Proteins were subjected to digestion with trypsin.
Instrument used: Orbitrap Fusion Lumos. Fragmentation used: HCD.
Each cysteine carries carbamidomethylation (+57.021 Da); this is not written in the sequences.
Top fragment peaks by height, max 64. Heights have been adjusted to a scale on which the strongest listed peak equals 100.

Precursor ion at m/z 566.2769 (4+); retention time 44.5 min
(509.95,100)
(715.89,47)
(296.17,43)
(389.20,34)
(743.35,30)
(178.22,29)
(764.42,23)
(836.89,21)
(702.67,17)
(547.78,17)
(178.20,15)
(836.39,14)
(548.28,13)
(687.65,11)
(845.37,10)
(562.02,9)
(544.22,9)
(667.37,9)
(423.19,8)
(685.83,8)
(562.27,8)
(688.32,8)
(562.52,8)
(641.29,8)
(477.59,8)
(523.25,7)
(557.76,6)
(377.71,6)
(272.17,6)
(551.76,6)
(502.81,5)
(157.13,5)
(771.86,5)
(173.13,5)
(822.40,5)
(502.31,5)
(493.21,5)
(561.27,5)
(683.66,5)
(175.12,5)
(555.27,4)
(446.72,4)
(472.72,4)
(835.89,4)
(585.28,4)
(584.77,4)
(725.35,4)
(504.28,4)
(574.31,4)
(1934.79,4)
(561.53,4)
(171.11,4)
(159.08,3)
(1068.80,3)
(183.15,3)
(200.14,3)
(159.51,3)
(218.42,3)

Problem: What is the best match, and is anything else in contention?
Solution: AIRCPRPQDFEN[Deamidated]GEYRPR (99%)

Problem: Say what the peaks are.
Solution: {"a(2)+": 157.13, "y(1)+": 175.12, "y(2)+": 272.17, "y(4)++": 296.17, "b(6)++": 377.71, "y(6)++": 389.20, "y(7)++": 446.72, "b(9)++": 547.78, "precursor-NH3++++": 562.02, "precursor-NH3++++ M+1": 562.27, "precursor-NH3++++ M+2": 562.52, "y(4)-NH3+": 574.31, "y(9)++": 584.77, "y(15)+++": 641.29, "b(11)++": 685.83, "b(12)++": 743.35, "b(13)++": 771.86, "b(14)++": 836.39, "b(14)++ M+1": 836.89}

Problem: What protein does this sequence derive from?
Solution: Complement C2 (C2, F6YJW2), residues 602 to 619 (not unique: other genes encoding it, 1).